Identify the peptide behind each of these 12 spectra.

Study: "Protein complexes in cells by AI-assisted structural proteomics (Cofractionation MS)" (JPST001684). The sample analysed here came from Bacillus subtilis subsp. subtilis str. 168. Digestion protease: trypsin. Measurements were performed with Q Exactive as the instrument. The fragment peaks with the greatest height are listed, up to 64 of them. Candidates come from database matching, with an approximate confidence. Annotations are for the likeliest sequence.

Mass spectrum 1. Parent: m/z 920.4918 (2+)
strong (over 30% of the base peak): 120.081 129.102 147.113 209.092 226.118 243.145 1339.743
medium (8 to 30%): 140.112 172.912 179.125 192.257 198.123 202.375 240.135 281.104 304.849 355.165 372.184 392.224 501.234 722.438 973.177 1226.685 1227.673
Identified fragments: 147.113 y1 +K; 722.438 y6; 1226.685 y10; 1339.743 y11 +L; 243.145 b2 +NK; 372.184 b3 +E; 501.234 b4 +E; 129.102 y1-H2O; 226.118 b2-NH3; 355.165 b3-NH3; 120.081 Imm-F
Potential peptides:
1. NKEELFDEIFTTLLK: strong
Modifications: none | Cleavages seen: 6 of 14 | Observed mass: 1838.969 Da

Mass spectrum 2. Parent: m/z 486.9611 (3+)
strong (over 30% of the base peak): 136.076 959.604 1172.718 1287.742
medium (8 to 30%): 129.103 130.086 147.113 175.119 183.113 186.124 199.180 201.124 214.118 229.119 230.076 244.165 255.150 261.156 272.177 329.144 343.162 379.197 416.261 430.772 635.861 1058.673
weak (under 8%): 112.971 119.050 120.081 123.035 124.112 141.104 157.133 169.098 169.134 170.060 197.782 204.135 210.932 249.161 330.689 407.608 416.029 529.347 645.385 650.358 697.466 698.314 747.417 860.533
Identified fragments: 147.113 y1 +K; 860.533 y8; 430.772 y8 2+; 959.604 y9 +V; 1058.673 y10 +V; 129.103 y1-H2O; 130.086 y1-NH3; 201.124 y2-NH3; 120.081 Imm-F
Potential peptides:
1. KTNGVVSFVPVLAK: strong
Modifications: none | Cleavages seen: 4 of 13 | Observed mass: 1457.861 Da

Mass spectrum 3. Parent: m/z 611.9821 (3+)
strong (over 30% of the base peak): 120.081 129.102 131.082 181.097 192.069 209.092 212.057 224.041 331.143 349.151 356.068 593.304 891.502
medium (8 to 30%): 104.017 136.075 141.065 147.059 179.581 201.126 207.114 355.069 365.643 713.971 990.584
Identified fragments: 593.304 y5; 891.502 y8 +GLK; 990.584 y9 +V; 209.092 b2 +[-17.0265]-QP; 192.069 b2-NH3; 349.151 b4-H2O; 181.097 a2; 331.143 internal C[+71.0371]GV; 120.081 Imm-F; 136.075 Imm-Y
Potential peptides:
1. [-17.0265]-QPASFC[+71.0371]GVVGLKPTYGR: strong
Observed mass: 1832.924 Da

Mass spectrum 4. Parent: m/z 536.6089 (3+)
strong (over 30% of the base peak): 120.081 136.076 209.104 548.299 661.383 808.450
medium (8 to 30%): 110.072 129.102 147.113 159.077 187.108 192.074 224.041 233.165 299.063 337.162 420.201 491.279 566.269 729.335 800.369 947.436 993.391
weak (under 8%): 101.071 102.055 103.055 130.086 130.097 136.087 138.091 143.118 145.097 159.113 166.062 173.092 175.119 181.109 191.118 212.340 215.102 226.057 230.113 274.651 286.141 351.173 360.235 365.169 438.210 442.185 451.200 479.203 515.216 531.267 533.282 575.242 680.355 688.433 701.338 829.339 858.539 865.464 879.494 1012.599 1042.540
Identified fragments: 147.113 y1 +K; 360.235 y3 +GR; 491.279 y4 +M; 548.299 y5 +G; 274.651 y5 2+; 661.383 y6 +I; 808.450 y7 +F; 879.494 y8 +A; 209.104 b2 +AH; 337.162 b3 +Q; 438.210 b4 +T; 566.269 b5 +Q; 729.335 b6 +Y; 365.169 b6 2+; 800.369 b7 +A; 947.436 b8 +F; 129.102 y1-H2O; 130.086 y1-NH3; 531.267 y5-NH3; 420.201 b4-H2O; 181.109 a2; 701.338 a6; 230.113 internal QT; 101.071 Imm-Q; 110.072 Imm-H; 120.081 Imm-F; 136.076 Imm-Y
Potential peptides:
1. AHQTQYAFIGMGRK: very strong
Modifications: none | Cleavages seen: 11 of 13 | Observed mass: 1606.805 Da

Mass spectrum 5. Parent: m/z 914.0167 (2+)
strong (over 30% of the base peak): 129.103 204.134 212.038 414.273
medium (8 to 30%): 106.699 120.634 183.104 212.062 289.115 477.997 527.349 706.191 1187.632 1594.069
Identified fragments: 204.134 y2 +GK; 414.273 y4 +PI; 527.349 y5 +L; 1187.632 y11; 129.103 y1-H2O
Potential peptides:
1. LIKGEVPADDYVLPIGK: strong
Modifications: none | Cleavages seen: 4 of 16 | Observed mass: 1826.019 Da

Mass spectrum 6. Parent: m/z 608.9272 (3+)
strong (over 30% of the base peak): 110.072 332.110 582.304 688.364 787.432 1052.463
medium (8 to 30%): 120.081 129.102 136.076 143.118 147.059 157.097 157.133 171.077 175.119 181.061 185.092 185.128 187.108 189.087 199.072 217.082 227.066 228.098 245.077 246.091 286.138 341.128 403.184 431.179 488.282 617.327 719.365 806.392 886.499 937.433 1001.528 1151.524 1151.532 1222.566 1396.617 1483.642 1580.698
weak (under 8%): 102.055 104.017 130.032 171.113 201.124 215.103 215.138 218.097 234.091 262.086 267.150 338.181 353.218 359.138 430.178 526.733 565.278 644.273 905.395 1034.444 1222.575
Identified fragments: 175.119 y1 +R; 338.181 y2 +Y; 582.304 y4 +PF; 719.365 y5 +H; 806.392 y6 +S; 937.433 y7 +M; 1052.463 y8 +D; 526.733 y8 2+; 1151.532 y9 +V; 1222.566 y10 +A; 1396.617 y11 +C[+71.0371]; 1483.642 y12 +S; 1580.698 y13 +P; 245.077 b2 +ED; 565.278 y4-NH3; 1034.444 y8-H2O; 227.066 b2-H2O; 102.055 a1; 217.082 a2; 143.118 internal AV-CO; 157.097 internal PS-CO; 171.113 internal AV; 185.092 internal PS; 187.108 internal VD-CO; 215.103 internal VD; 218.097 internal C[+71.0371]A-CO; 234.091 internal SC[+71.0371]-CO; 246.091 internal C[+71.0371]A; 262.086 internal SC[+71.0371]; 286.138 internal AVD; 341.128 internal PSC[+71.0371]-H2O; 359.138 internal PSC[+71.0371]; 430.178 internal PSC[+71.0371]A; 644.273 internal PSC[+71.0371]AVD; 110.072 Imm-H; 120.081 Imm-F; 136.076 Imm-Y
Potential peptides:
1. EDPSC[+71.0371]AVDMSHPFYR: strong
Observed mass: 1823.760 Da

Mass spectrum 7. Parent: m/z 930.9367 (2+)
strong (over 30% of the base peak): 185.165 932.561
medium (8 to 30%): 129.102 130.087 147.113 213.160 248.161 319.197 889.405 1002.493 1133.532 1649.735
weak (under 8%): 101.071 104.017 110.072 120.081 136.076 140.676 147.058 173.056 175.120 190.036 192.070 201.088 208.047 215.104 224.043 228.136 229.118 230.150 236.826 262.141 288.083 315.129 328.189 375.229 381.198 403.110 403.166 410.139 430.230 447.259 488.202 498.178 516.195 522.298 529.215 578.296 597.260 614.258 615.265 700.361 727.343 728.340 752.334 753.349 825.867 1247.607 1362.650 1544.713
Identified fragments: 147.113 y1 +K; 248.161 y2 +T; 319.197 y3 +A; 447.259 y4 +Q; 578.296 y5 +M; 752.334 y6 +C[+71.0371]; 889.405 y7 +H; 1002.493 y8 +L; 1133.532 y9 +M; 213.160 b2 +LV; 328.189 b3 +D; 615.265 b6 +GDD; 728.340 b7 +L; 129.102 y1-H2O; 130.087 y1-NH3; 230.150 y2-H2O; 430.230 y4-NH3; 597.260 b6-H2O; 185.165 a2; 173.056 internal DG; 215.104 internal VD; 229.118 internal DL; 288.083 internal DGD; 403.110 internal DGDD; 101.071 Imm-Q; 110.072 Imm-H
Potential peptides:
1. LVDGDDLMLHC[+71.0371]MQATK: strong
Observed mass: 1859.859 Da

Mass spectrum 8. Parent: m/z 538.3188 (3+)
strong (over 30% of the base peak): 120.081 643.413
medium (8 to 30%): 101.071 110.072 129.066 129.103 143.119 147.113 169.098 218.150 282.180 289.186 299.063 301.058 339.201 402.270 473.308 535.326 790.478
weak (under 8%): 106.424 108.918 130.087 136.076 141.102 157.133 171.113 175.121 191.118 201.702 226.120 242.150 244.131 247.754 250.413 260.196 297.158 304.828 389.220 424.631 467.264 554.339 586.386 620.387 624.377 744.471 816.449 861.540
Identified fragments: 147.113 y1 +K; 218.150 y2 +A; 289.186 y3 +A; 402.270 y4 +L; 473.308 y5 +A; 586.386 y6 +L; 643.413 y7 +G; 790.478 y8 +F; 129.066 b2 +GA; 226.120 b3 +P; 297.158 b4 +A; 467.264 b6 +IG; 129.103 y1-H2O; 130.087 y1-NH3; 101.071 a2; 141.102 internal AP-CO; 143.119 internal IG-CO; 169.098 internal AP; 171.113 internal IG; 242.150 internal AIG; 244.131 internal TAA; 282.180 internal PAI; 339.201 internal PAIG; 389.220 internal AFGL; 120.081 Imm-F
Potential peptides:
1. GAPAIGITAAFGLALAAK: very strong
Modifications: none | Cleavages seen: 12 of 17 | Observed mass: 1611.935 Da

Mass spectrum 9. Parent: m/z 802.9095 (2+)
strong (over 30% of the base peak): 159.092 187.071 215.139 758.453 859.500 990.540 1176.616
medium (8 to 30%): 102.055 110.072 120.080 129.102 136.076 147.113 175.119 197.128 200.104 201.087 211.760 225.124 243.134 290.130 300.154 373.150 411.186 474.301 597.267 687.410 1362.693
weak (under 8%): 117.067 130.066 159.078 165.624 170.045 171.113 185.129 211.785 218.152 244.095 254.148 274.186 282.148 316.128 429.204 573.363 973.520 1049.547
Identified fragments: 175.119 y1 +R; 274.186 y2 +V; 474.301 y4 +TV; 573.363 y5 +V; 687.410 y6 +N; 758.453 y7 +A; 859.500 y8 +T; 990.540 y9 +M; 1176.616 y10 +W; 1362.693 y12 +GE; 243.134 b2 +EL; 300.154 b3 +G; 429.204 b4 +E; 973.520 y9-NH3; 225.124 b2-H2O; 282.148 b3-H2O; 411.186 b4-H2O; 597.267 b5-H2O; 102.055 a1; 215.139 a2; 159.078 internal GE-CO; 171.113 internal LG; 187.071 internal GE; 316.128 internal EW; 373.150 internal GEW; 159.092 Imm-W
Potential peptides:
1. ELGEWMTANVTVVR: very strong
Modifications: none | Cleavages seen: 11 of 13 | Observed mass: 1603.804 Da

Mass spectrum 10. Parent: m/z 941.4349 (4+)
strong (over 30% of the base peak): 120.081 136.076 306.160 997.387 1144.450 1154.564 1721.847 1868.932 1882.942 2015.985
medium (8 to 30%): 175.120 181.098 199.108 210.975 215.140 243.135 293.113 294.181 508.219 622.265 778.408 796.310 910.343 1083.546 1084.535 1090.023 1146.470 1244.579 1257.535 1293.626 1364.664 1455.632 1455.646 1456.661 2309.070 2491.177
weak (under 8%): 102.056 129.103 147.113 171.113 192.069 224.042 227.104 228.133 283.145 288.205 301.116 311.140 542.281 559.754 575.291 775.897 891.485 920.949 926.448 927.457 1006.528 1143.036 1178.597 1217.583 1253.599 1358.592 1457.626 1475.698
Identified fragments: 175.120 y1 +R; 306.160 y2 +M; 508.219 y4 +SD; 622.265 y5 +N; 796.310 y6 +C[+71.0371]; 910.343 y7 +N; 997.387 y8 +S; 1144.450 y9 +F; 1257.535 y10 +I; 1358.592 y11 +T; 1455.632 y12 +P; 243.135 b2 +LE; 1083.546 b10; 542.281 b10 2+; 775.897 b14 2+; 1721.847 b16 +NG; 1868.932 b17 +F; 2015.985 b18 +F; 1090.023 b19 2+ +Y; 1154.564 b20 2+ +E; 1253.599 b22 2+ +PT; 926.448 b17-NH3 2+; 1244.579 b22-H2O 2+; 1475.698 b26-NH3 2+; 215.140 a2; 171.113 internal PT-CO; 181.098 internal PT-H2O; 199.108 internal PT; 227.104 internal PE; 283.145 internal FY-CO; 293.113 internal YE; 311.140 internal FY; 102.056 Imm-E; 120.081 Imm-F; 136.076 Imm-Y
Potential peptides:
1. LETGGKRPEDPELQNGFFYEPTIFSNC[+71.0371]NSDMR: strong
Observed mass: 3761.710 Da

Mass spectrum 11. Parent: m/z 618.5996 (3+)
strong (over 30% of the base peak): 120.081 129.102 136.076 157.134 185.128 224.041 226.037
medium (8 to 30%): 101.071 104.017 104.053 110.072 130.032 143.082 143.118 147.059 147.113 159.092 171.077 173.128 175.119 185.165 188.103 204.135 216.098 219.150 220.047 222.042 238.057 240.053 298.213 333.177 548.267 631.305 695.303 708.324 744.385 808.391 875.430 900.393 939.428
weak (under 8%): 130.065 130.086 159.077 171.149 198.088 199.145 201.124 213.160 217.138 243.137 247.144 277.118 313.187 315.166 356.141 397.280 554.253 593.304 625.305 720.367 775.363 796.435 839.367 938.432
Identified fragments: 147.113 y1 +K; 333.177 y3 +GE; 548.267 y5 +NT; 695.303 y6 +M[+15.9949]; 808.391 y7 +L; 939.428 y8 +M; 216.098 b2 +NT; 129.102 y1-H2O; 130.086 y1-NH3; 315.166 y3-H2O; 631.305 y6-CH4SO; 744.385 y7-CH4SO; 875.430 y8-CH4SO; 198.088 b2-H2O; 188.103 a2; 104.053 Imm-M; 120.081 Imm-F; 136.076 Imm-Y
Potential peptides:
1. NTYGTGC[+71.0371]FMLM[+15.9949]NTGEK: strong
Observed mass: 1852.777 Da

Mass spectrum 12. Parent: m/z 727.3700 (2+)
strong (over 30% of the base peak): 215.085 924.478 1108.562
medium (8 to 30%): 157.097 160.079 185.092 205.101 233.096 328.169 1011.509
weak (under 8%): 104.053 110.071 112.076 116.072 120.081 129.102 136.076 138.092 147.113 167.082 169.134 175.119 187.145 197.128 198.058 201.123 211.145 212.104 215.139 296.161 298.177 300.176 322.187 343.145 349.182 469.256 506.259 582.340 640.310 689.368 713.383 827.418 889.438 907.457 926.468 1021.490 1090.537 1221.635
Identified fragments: 175.119 y1 +R; 322.187 y2 +F; 469.256 y3 +F; 582.340 y4 +L; 713.383 y5 +M; 827.418 y6 +N; 924.478 y7 +P; 1011.509 y8 +S; 506.259 y8 2+; 1108.562 y9 +P; 233.096 b2 +MT; 907.457 y7-NH3; 215.085 b2-H2O; 328.169 b3-H2O; 205.101 a2; 157.097 internal PS-CO; 167.082 internal PS-H2O; 185.092 internal PS; 187.145 internal TI-CO; 197.128 internal TI-H2O; 211.145 internal IP; 212.104 internal PN; 215.139 internal TI; 298.177 internal IPS; 343.145 internal PNM; 640.310 internal PSPNML; 104.053 Imm-M; 120.081 Imm-F
Potential peptides:
1. MTIPSPNMLFFR: very strong
Modifications: none | Cleavages seen: 10 of 11 | Observed mass: 1452.725 Da